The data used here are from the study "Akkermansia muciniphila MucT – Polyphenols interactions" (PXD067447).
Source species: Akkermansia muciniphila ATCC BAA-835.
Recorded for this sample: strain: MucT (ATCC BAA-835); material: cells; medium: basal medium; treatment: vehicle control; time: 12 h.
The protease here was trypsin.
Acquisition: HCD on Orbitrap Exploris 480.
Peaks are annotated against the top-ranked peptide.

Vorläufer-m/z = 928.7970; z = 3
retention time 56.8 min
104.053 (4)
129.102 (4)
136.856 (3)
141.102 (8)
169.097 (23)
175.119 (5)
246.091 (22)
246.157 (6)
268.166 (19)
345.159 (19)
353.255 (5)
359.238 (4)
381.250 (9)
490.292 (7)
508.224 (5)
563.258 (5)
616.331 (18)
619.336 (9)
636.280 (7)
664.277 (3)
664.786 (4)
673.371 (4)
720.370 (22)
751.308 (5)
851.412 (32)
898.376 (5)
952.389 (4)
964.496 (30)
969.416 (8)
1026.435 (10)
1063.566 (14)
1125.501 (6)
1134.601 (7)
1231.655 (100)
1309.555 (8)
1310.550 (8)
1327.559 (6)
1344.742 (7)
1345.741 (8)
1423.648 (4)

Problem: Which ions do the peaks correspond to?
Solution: y1 +R at 175.12; y2 +A at 246.16; y3 +I at 359.24; y6 +TEM at 720.37; y7 +M at 851.41; y8 +L at 964.50; y9 +V at 1063.57; y10 +A at 1134.60; y11 +P at 1231.66; y11^2 at 616.33; y12 +L at 1344.74; b2 +MN at 246.09; b3 +V at 345.16; b4 +Y at 508.22; b6 +GA at 636.28; b7 +D at 751.31; b8 +F at 898.38; b9 +A at 969.42; b10 +G at 1026.44; b11 +V at 1125.50; b13 +DS at 1327.56; b9-NH3 at 952.39; b13-H2O at 1309.56; int(PA-CO) at 141.10; int(PA) at 169.10; int(PAV) at 268.17; int(LPAV) at 381.25; immonium M at 104.05; b13-H2O isotope at 1310.55; y12 isotope at 1345.74

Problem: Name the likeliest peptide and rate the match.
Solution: MNVYGADFAGVDSLLPAVLMTEMIAR
Confidence: confident
Other possibilities: none close